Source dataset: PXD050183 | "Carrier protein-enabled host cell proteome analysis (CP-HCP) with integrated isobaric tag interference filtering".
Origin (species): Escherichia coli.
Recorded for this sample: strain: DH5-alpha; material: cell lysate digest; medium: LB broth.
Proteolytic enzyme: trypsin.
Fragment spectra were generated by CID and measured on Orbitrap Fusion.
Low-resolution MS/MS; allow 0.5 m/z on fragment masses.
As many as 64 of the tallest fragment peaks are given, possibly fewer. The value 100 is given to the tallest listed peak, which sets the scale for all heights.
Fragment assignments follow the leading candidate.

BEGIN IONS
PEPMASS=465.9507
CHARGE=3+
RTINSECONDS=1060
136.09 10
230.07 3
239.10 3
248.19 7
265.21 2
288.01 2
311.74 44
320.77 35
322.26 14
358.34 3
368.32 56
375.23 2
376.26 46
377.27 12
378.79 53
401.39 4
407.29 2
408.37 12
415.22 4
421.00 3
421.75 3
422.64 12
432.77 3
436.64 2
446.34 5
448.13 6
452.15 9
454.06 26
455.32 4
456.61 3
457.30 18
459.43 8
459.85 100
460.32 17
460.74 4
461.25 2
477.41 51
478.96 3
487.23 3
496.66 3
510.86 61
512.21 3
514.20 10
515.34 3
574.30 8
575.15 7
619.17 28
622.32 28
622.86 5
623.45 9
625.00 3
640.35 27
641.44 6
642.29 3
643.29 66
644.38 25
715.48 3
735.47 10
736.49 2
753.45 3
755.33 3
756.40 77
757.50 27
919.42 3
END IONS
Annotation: 376.26 y1; 477.41 y2; 239.10 y2(2+); 640.35 y3; 320.77 y3(2+); 753.45 y4; 415.22 b2; 514.20 b3; 643.29 b4; 322.26 b4(2+); 756.40 b5; 378.79 b5(2+); 919.42 b6; 510.86 b7(2+); 622.32 y3-18; 735.47 y4-18; 368.32 y4-18(2+); 136.09 imm Y; 515.34 b3 iso1; 641.44 y3 iso1; 644.38 b4 iso1; 736.49 y4-18 iso1; 757.50 b5 iso1
Proposed peptide: [+229.1629]-ANVEIYTK[+229.1629], 0.99
Mods: a TMT 6/10/11-plex tag on the N-terminus and a TMT 6/10/11-plex tag on K8 | Molecular formula: C58[13C]8H108N12[15N]2O18 | Calculated mass: 1394.8175 Da | Precursor error: +9.1 ppm | Bond coverage: 6 of 7 | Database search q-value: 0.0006